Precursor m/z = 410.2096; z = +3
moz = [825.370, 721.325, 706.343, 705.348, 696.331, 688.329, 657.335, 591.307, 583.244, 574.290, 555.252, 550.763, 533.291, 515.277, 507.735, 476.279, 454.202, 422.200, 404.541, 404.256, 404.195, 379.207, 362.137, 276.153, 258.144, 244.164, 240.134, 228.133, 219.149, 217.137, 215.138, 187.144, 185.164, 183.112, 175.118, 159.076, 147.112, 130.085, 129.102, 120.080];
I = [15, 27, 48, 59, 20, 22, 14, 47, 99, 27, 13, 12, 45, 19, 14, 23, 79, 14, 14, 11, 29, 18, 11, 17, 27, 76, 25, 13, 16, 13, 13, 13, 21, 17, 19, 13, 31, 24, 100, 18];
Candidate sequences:
#1 [-17.0265]-QRADELEKEK (99%)
Mods: cyclisation to pyroglutamate on the N-terminus | Chemical formula: C51H85N15O20 | Error: -2.1 ppm | Cleavages seen: 6 of 9 | Protein's organism: Caenorhabditis elegans | Measured neutral mass: 1227.607 Da | Order not shown by the fragments: Q1-D4
Labelled peaks: 129.102 [y1-H2O]; 130.085 [y1-NH3]; 147.112 [y1]; 258.144 [y2-H2O]; 276.153 [y2]; 379.207 [y6-H2O(2+)]; 454.202 [b4]; 515.277 [y4-H2O]; 533.291 [y4]; 555.252 [a5]; 583.244 [b5]; 696.331 [b6]; 825.370 [b7]

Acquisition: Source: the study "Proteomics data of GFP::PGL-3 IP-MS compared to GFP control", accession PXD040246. This one is from Caenorhabditis elegans. Sample details: material: embryos; treatment: heat stress (26 °C); extract: GFP-Trap immunoprecipitation. Digestion: trypsin. Setup: Orbitrap Exploris 480, HCD.